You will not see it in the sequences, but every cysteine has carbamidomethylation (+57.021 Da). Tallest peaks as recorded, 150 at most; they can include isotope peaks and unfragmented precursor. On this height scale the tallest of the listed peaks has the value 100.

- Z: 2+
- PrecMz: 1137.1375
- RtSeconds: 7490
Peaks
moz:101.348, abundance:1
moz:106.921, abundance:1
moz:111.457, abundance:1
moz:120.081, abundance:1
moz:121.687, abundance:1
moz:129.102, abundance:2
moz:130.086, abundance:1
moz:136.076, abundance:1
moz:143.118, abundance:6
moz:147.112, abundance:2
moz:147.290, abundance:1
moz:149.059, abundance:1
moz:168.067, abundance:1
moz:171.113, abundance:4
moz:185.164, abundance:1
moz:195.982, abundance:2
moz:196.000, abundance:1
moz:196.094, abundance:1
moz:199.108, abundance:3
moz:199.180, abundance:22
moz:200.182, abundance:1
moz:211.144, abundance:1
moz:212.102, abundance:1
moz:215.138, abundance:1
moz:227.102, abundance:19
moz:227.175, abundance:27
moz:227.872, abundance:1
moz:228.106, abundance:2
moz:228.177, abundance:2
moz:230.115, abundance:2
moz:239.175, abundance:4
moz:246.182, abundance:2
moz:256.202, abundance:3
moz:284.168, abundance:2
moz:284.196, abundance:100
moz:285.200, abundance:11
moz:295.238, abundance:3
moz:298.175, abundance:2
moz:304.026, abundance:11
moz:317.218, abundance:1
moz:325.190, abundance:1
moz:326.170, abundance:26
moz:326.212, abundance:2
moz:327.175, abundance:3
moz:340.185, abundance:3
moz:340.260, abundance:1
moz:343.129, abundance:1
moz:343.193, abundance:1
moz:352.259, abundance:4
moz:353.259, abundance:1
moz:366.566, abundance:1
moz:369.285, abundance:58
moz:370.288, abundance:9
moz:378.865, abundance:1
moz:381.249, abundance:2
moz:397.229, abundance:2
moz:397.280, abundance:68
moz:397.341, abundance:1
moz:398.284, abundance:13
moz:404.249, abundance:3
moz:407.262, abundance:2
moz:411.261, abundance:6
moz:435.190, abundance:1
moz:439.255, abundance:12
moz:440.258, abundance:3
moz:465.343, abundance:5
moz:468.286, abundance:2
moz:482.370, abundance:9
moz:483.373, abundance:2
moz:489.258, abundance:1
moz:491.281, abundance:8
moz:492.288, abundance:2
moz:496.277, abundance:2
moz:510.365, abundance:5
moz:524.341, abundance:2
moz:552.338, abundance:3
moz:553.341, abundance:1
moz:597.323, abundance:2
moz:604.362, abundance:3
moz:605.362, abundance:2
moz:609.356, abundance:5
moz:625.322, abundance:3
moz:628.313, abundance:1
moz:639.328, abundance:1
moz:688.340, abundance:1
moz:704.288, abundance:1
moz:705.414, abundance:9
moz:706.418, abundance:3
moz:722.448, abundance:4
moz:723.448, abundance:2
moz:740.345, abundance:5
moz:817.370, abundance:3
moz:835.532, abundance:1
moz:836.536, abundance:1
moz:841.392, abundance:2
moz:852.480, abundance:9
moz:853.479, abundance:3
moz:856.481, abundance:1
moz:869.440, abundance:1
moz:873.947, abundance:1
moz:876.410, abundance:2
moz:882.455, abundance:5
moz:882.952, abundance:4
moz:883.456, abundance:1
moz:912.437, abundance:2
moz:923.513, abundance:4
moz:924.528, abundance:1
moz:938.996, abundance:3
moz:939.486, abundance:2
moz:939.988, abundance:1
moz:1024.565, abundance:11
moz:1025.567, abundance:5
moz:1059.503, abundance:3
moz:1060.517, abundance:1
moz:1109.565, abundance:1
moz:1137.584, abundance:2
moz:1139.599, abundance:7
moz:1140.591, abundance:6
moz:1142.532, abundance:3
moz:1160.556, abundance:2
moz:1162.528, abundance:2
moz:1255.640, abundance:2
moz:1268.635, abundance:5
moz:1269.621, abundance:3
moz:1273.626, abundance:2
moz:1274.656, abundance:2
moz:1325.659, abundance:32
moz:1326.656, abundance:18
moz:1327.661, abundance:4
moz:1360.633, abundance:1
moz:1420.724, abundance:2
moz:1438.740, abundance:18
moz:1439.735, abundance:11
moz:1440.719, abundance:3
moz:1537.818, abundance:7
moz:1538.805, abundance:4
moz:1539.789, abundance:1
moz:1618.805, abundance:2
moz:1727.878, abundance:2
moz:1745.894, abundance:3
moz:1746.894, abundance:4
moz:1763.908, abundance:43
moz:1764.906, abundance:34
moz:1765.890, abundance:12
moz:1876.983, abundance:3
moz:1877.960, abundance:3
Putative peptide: IIGIIPEVIGEDTAFTLSSAVK [99%]
PTMs: none; Elemental formula: C104H173N23O33; Theoretical neutral mass: 2272.2566 Da; Share of listed intensity explained: 80%; Cleavages seen: 19 of 21; Observed mass: 2272.260 Da; Order not shown by the fragments: P6-E7
Marked peaks: 147.112 is y1, 246.182 is y2, 317.218 is y3, 404.249 is y4, 491.281 is y5, 604.362 is y6, 705.414 is y7, 852.480 is y8, 923.513 is y9, 1024.565 is y10, 1139.599 is y11, 1268.635 is y12, 1325.659 is y13, 1438.740 is y14, 1537.818 is y15, 1763.908 is y17, 882.455 is y17++, 1876.983 is y18, 938.996 is y18++, 227.175 is b2, 284.196 is b3, 397.280 is b4, 510.365 is b5, 835.532 is b8, 129.102 is y1-H2O, 130.086 is y1-NH3, 1420.724 is y14-H2O, 1745.894 is y17-H2O, 873.947 is y17-NH3++, 199.180 is a2, 256.202 is a3, 369.285 is a4, 482.370 is a5, 143.118 is int(IG-CO), 171.113 is int(IG), 199.108 is int(PE-CO), 211.144 is int(IP), 215.138 is int(TL), 227.102 is int(PE), 326.170 is int(PEV), 340.185 is int(IPE), 381.249 is int(GIIP), 435.190 is int(DTAF), 439.255 is int(IPEV), 496.277 is int(PEVIG), 625.322 is int(PEVIGE), 120.081 is immonium F, 200.182 is a2 M+1, 228.106 is int(PE) M+1, 228.177 is b2 M+1, 285.200 is b3 M+1, 327.175 is int(PEV) M+1, 370.288 is a4 M+1, 398.284 is b4 M+1, 440.258 is int(IPEV) M+1, 483.373 is a5 M+1, 492.288 is y5 M+1, 605.362 is y6 M+1, 706.418 is y7 M+1, 836.536 is b8 M+1, 853.479 is y8 M+1, 882.952 is y17++ M+1, 883.456 is y17++ M+2, 1025.567 is y10 M+1, 1326.656 is y13 M+1, 1327.661 is y13 M+2, 1439.735 is y14 M+1, 1746.894 is y17-H2O M+1, 1764.906 is y17 M+1

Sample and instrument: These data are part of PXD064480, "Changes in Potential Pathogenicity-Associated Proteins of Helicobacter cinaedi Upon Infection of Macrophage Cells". The biological material was derived from Helicobacter cinaedi CCUG 18818 = ATCC BAA-847. Sample details: strain: ATCC BAA-847. Proteins were proteolysed with trypsin. MS instrument: Q Exactive HF.